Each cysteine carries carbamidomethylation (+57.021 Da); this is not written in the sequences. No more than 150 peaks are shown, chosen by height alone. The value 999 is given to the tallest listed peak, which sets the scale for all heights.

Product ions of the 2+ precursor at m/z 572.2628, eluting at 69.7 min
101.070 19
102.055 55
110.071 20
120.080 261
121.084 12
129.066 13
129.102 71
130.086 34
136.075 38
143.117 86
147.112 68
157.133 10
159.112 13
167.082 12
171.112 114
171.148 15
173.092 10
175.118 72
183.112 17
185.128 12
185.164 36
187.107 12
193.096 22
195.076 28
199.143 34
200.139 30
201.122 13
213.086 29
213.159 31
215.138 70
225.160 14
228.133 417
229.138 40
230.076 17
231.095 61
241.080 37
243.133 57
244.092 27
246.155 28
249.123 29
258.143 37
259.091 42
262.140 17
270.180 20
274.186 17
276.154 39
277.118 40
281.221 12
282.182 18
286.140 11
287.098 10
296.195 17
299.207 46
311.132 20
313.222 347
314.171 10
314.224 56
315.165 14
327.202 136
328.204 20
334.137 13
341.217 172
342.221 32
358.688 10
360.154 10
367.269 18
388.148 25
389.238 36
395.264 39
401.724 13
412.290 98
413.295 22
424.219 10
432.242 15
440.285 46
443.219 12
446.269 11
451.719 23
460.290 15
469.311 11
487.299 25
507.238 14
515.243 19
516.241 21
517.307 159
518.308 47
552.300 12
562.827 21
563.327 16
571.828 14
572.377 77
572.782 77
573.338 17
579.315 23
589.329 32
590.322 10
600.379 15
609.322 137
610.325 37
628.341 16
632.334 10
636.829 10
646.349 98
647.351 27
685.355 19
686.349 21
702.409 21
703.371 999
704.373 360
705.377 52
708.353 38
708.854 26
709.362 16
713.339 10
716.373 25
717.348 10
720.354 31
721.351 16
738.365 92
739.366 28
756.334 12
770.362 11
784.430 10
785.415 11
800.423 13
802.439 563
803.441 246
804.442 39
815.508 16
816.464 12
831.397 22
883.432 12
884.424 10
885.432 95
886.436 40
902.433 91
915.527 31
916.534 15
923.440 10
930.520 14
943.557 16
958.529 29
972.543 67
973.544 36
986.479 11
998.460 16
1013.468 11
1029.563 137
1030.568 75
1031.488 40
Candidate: EEFEGYLEK
Certainty: secure, 99%
Chemical formula: C52H74N10O19
Mass error: -1.9 ppm
Intensity explained: 17%
Bond coverage: 7 of 8
Observed mass: 1142.511 Da
Order not fixed by the main ion series: none
Interpreted peaks:
| m/z | ion |
|---|---|
| 102.055 | a1 |
| 120.080 | imm(F) |
| 121.084 | imm(F) iso1 |
| 129.102 | y1-H2O |
| 130.086 | y1-NH3 |
| 136.075 | imm(Y) |
| 147.112 | y1 |
| 231.095 | a2 |
| 241.080 | b2-H2O |
| 258.143 | y2-H2O |
| 259.091 | b2 |
| 276.154 | y2 |
| 388.148 | b3-H2O |
| 389.238 | y3 |
| 443.219 | y7^2 |
| 552.300 | y4 |
| 609.322 | y5 |
| 610.325 | y5 iso1 |
| 720.354 | y6-H2O |
| 721.351 | y6-H2O iso1 |
| 738.365 | y6 |
| 739.366 | y6 iso1 |
| 885.432 | y7 |
| 886.436 | y7 iso1 |
Likely interfering peptide: LGGLVGEGSVVR [z=2] - b2 171.112, y1 175.118, b3 228.133, y2 274.186, b4 341.217, b5 440.285, y5 517.307, y6 646.349, y7 703.371, y8 802.439, y9 915.527, y10 972.543, y11 1029.563

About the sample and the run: Enzyme used for proteolysis: trypsin. Fragment spectra were generated by HCD and measured on Orbitrap Exploris 480.